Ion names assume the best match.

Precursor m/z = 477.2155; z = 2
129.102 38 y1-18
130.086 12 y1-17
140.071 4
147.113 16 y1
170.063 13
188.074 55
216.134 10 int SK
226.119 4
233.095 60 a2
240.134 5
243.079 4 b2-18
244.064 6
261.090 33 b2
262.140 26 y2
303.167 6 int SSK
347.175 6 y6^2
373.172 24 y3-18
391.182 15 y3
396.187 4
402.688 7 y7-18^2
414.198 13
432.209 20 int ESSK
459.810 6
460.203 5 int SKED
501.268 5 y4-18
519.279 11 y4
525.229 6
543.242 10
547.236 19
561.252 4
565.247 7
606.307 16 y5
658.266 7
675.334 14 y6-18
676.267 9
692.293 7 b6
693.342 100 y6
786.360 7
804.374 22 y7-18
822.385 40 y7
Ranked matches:
- MESSKEDK 99%
Matched intensity: 74%
Protein: Nucleotide exchange factor SIL1 (SIL1, Q9H173)
Residues: 144-151
Measured neutral mass: 952.416 Da
Order not shown by the fragments: none

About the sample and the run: Taxon: Homo sapiens. Fragmentation: HCD.